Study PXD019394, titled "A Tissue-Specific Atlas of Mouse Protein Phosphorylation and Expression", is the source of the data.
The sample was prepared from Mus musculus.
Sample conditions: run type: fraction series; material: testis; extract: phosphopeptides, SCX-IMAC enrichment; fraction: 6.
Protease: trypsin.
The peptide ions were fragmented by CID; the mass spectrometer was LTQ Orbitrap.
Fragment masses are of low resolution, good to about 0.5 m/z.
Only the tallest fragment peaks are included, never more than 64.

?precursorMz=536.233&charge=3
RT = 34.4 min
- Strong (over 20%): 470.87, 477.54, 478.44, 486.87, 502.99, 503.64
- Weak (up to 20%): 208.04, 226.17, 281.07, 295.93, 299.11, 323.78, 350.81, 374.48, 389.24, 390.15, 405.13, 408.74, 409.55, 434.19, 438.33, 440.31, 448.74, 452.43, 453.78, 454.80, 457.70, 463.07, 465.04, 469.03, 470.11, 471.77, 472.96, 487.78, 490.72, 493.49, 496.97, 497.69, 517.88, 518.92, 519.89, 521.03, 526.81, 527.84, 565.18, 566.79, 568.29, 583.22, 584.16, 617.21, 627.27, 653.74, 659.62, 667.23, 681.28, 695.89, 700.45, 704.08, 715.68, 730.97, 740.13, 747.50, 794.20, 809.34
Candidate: RS[+79.9663]SSELS[+79.9663]PEVVEK - 0.50; RSS[+79.9663]SELS[+79.9663]PEVVEK - 0.25; RSSS[+79.9663]ELS[+79.9663]PEVVEK - 0.20
These differ only in where the modification sits.
Observed mass: 1605.677 Da
Explained peaks for the leading candidate: 700.45 = y6; 350.81 = y6(2+); 434.19 = y7(2+); 490.72 = y8(2+); 502.99 = b8(2+); 809.34 = b7-H3PO4; 405.13 = b7-H3PO4(2+); 453.78 = b8-H3PO4(2+); 470.11 = a4; 503.64 = precursor-H3PO4(3+)